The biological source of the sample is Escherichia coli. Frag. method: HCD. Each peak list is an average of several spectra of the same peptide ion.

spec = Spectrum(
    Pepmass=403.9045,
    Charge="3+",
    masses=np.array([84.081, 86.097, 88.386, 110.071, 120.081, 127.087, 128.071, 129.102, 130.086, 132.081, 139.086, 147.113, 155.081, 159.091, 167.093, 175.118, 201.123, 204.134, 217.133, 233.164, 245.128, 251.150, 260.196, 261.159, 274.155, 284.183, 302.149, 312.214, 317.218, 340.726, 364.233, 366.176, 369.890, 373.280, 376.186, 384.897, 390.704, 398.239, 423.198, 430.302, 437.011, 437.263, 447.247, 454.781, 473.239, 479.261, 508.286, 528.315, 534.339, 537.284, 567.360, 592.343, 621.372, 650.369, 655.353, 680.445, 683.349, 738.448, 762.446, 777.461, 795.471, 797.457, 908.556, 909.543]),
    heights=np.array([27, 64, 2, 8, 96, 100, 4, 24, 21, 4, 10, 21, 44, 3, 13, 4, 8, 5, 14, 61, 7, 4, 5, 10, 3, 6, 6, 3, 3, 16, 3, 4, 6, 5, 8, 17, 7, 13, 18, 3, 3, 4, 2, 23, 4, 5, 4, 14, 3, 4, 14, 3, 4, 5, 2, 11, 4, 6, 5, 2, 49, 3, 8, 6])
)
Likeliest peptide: GPFIDLH[+57.0215]LLK
Conf.: 99%
Alternative assignments: none in contention
PTMs: carbamidomethylation on H7
Elemental formula: C58H92N14O14
Calculated mass: 1208.6917 Da
Bond coverage: 9 of 9
Protein: Small ribosomal subunit protein uS19 (rpsS, P0A7U3)
Position in protein: 8-17
Taxon: Escherichia coli
Residues whose order the peaks leave open: none
Peak assignments: 84.081 [immonium K-NH3] | 86.097 [immonium L/I] | 110.071 [immonium H] | 120.081 [immonium F] | 127.087 [a2] | 129.102 [y1-H2O] | 130.086 [y1-NH3] | 147.113 [y1] | 155.081 [b2] | 217.133 [int(PF-CO)] | 233.164 [int(FI-CO)] | 245.128 [int(PF)] | 260.196 [y2] | 261.159 [int(FI)] | 274.155 [a3] | 284.183 [y4 2+] | 302.149 [b3] | 340.726 [y5 2+] | 373.280 [y3] | 376.186 [int(FID)] | 384.897 [y9 3+] | 398.239 [y6 2+] | 423.198 [int(DLH[+57.0215])] | 454.781 [y7 2+] | 473.239 [int(PFID)] | 528.315 [y8 2+] | 534.339 [int(LH[+57.0215]LL)] | 567.360 [y4] | 680.445 [y5] | 777.461 [y6-H2O] | 795.471 [y6] | 908.556 [y7]